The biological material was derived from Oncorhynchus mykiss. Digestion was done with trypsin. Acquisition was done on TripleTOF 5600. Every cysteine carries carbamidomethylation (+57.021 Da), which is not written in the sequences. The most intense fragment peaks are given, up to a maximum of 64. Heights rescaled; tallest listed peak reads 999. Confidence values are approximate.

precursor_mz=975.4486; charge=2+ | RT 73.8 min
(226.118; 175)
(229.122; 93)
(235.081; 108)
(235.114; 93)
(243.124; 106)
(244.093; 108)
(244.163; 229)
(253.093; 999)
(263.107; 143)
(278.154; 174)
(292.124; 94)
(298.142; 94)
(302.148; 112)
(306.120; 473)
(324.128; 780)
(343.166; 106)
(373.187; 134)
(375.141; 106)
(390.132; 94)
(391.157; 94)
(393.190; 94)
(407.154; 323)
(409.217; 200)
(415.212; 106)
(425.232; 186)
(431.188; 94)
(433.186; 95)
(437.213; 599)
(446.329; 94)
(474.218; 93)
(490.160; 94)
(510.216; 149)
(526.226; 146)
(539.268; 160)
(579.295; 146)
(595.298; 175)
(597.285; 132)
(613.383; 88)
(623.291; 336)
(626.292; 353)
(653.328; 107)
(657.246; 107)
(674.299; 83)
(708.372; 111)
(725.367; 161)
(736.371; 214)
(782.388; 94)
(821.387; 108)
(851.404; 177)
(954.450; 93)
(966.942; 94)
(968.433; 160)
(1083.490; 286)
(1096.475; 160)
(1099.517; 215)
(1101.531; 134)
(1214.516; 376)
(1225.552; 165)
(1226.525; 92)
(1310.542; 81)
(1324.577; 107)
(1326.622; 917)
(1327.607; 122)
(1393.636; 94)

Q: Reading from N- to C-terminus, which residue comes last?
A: K, that is, lysine.

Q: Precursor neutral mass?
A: With 1.00728 as the proton mass, (m/z − 1.00728) × 2 = 1948.883 Da.

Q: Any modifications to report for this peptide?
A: No.

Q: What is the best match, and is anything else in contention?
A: HDALWIDMNEVSNFMK
P(correct): 0.99

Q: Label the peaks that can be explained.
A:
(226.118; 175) ?
(229.122; 93) ?
(235.081; 108) b2-H2O
(235.114; 93) ?
(243.124; 106) ?
(244.093; 108) int(NE)
(244.163; 229) ?
(253.093; 999) b2
(263.107; 143) ?
(278.154; 174) y2
(292.124; 94) ?
(298.142; 94) ?
(302.148; 112) ?
(306.120; 473) b3-H2O
(324.128; 780) b3
(343.166; 106) ?
(373.187; 134) ?
(375.141; 106) ?
(390.132; 94) ?
(391.157; 94) ?
(393.190; 94) ?
(407.154; 323) ?
(409.217; 200) a4
(415.212; 106) ?
(425.232; 186) ?
(431.188; 94) ?
(433.186; 95) ?
(437.213; 599) b4
(446.329; 94) ?
(474.218; 93) ?
(490.160; 94) int(DMNE)
(510.216; 149) ?
(526.226; 146) ?
(539.268; 160) y4
(579.295; 146) ?
(595.298; 175) a5
(597.285; 132) ?
(613.383; 88) ?
(623.291; 336) b5
(626.292; 353) y5
(653.328; 107) ?
(657.246; 107) ?
(674.299; 83) ?
(708.372; 111) ?
(725.367; 161) y6
(736.371; 214) b6
(782.388; 94) ?
(821.387; 108) ?
(851.404; 177) b7
(954.450; 93) ?
(966.942; 94) precursor-NH3 2+
(968.433; 160) y8
(1083.490; 286) ?
(1096.475; 160) b9
(1099.517; 215) ?
(1101.531; 134) ?
(1214.516; 376) y10
(1225.552; 165) b10
(1226.525; 92) ?
(1310.542; 81) ?
(1324.577; 107) b11
(1326.622; 917) ?
(1327.607; 122) y11
(1393.636; 94) b12-H2O

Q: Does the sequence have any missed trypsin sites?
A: Zero.

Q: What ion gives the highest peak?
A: The signal at m/z 253.093 corresponds to b2, namely the first 2 residues (HD), charge 1+.

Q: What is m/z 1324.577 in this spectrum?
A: The peak at m/z 1324.577 is assigned to b11, which represents the first 11 residues (HDALWIDMNEV), charge 1+.

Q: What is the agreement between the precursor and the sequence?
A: With a calculated m/z of 975.4479, the error comes to +0.8 ppm.